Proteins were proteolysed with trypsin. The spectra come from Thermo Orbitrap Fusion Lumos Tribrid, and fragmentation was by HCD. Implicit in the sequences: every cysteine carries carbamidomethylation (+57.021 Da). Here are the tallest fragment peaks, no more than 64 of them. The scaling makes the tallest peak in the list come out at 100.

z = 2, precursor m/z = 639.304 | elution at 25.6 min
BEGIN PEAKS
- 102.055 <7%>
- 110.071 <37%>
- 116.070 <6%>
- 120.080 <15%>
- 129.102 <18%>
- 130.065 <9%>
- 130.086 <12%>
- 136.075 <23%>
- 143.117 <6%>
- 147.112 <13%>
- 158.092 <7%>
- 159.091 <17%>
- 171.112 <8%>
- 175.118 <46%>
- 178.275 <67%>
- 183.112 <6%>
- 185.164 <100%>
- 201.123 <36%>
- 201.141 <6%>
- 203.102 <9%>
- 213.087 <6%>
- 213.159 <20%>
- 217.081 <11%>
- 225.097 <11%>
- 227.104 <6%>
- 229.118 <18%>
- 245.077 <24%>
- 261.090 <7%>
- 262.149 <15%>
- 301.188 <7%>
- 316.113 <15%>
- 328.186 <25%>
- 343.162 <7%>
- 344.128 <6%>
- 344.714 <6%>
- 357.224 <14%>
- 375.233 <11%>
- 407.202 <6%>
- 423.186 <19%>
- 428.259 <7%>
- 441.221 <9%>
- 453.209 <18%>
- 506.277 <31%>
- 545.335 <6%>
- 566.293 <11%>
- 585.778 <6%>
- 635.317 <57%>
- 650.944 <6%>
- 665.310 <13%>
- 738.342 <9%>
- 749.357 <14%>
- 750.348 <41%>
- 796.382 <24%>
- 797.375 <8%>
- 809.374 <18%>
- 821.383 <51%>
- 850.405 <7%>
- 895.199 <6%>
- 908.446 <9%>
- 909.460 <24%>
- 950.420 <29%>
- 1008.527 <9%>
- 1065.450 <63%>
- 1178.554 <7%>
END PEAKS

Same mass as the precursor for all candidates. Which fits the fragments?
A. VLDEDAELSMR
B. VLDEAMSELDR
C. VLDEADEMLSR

Choice C (VLDEADEMLSR). In terms of matched b and y ions, the counts are 9 for A, 8 for B and 12 for C.

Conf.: high
Peak assignments: imm. E 102.055, y1-NH3 158.092, y1 175.118, internal LS-H2O 183.112, a2 185.164, internal LS 201.123, b2 213.159, internal DE-CO 217.081, internal LD 229.118, internal DE 245.077, internal EM 261.090, y2 262.149, internal DEA 316.113, b3 328.186, y3-H2O 357.224, y3 375.233, y4 506.277, y5 635.317, y6 750.348, y7 821.383, y8 950.420, y9 1065.450, y10 1178.554